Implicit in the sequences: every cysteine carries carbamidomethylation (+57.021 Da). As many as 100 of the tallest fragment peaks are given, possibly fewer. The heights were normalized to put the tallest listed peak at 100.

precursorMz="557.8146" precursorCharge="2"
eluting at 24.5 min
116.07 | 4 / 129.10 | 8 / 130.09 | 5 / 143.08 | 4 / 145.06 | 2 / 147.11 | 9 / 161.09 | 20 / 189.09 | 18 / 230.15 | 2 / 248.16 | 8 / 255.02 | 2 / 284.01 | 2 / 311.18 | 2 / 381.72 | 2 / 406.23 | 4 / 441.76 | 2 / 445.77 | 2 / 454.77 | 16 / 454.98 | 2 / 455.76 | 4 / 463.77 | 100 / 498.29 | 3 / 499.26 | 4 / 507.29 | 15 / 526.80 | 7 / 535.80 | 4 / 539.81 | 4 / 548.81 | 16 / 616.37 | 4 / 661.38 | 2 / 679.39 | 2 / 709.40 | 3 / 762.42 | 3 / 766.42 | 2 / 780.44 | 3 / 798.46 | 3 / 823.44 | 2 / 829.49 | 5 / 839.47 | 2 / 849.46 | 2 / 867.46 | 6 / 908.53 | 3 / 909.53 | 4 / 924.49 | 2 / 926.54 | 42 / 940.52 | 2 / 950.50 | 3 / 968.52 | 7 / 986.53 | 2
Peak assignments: 129.10 y1-H2O+ | 130.09 y1-NH3+ | 147.11 y1+ | 161.09 a2+ | 189.09 b2+ | 230.15 y2-H2O+ | 248.16 y2+ | 311.18 int(PGR) | 406.23 y4+ | 454.77 y9-H2O++ | 463.77 y9++ | 498.29 y10-H2O++ | 499.26 b5+ | 507.29 y10++ | 548.81 precursor-H2O++ | 616.37 y6+ | 709.40 b7+ | 766.42 b8+ | 829.49 y8+ | 839.47 a9+ | 849.46 b9-H2O+ | 867.46 b9+ | 908.53 y9-H2O+ | 909.53 y9-H2O+ M+1 | 926.54 y9+ | 940.52 a10+ | 950.50 b10-H2O+ | 968.52 b10+
Possible peptides:
1. TSPGRPLGTTK - 0.99
PTMs: none | Chemical formula: C47H83N15O16 | Monoisotopic mass: 1113.6142 Da | Error: +0.4 ppm | Share of listed intensity explained: 84% | Observed mass: 1113.615 Da | Residues whose order the peaks leave open: G4-R5, P6-L7

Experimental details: The specimen is from Homo sapiens. The proteins underwent trypsin digestion. Frag. method: HCD.